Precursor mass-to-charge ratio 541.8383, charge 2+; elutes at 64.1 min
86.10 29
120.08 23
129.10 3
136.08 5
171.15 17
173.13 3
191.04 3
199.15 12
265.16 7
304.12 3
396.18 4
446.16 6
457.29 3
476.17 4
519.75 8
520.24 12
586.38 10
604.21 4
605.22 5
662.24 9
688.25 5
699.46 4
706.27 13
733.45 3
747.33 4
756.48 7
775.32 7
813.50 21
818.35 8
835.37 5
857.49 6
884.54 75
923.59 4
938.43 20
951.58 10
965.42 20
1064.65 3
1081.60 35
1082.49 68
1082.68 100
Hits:
1. VVAGGLGRQLL (confidence 0.99)
Chemical formula: C48H87N15O13
Monoisotopic mass: 1081.6608 Da
Mass error: +1.2 ppm
Bond coverage: 6 of 10
Organism: Homo sapiens
Precursor neutral mass: 1081.662 Da
Assigned peaks:
586.38,y5
699.46,y6
756.48,y7
813.50,y8
884.54,y9
199.15,b2
951.58,b10
171.15,a2
923.59,a10
1082.68,p
86.10,Imm-L/I

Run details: Sample organism: Homo sapiens. Recorded for this sample: run type: fraction series; strain: SK-N-MC expressing HLA-A*02:01; material: cells; health: Ewing sarcoma; treatment: untreated; extract: HLA class I peptides (bb7.2 immunoprecipitation); fraction: 3. No enzymatic digestion preceded the measurement of these peptides. MS/MS acquired on Orbitrap Fusion.